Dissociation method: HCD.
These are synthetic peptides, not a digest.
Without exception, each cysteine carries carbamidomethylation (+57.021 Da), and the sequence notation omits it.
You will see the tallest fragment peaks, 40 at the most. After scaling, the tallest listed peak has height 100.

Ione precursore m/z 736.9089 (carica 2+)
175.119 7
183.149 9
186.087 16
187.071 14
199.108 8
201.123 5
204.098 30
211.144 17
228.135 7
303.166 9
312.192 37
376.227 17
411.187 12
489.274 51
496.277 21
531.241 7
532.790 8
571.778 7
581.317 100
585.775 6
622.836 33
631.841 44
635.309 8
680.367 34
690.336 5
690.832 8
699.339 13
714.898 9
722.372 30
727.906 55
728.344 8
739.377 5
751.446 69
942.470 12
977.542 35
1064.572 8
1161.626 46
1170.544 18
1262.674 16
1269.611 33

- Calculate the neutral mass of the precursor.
  Evaluating 2 × (m/z − 1.00728) gives 1471.803 Da.

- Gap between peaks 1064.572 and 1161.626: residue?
  Spacing 97.054 -> proline (P), residue mass 97.053.

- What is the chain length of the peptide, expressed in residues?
  Residues: 14.

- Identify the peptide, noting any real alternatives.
  1. LPTPSPEPPPSVVR | near certain, 99%

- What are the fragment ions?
  y1 175.119
a2 183.149
internal PT 199.108
b2 211.144
b3 312.192
y7^2+ 376.227
internal PSPE 411.187
y9^2+ 489.274
b5 496.277
y10^2+ 532.790
y11^2+ 581.317
y12-H2O^2+ 622.836
y12^2+ 631.841
y13^2+ 680.367
b7 722.372
p-H2O^2+ 727.906
y7 751.446
y9 977.542
y10 1064.572
y11 1161.626
y12 1262.674

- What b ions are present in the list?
  b2, b3, b5 and b7.

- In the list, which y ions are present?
  y1, y7, y9, y10, y11, y12 and y13.

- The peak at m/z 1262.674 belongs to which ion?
  The ion at m/z 1262.674 is y12, corresponding to the last 12 residues (TPSPEPPPSVVR), charge 1+.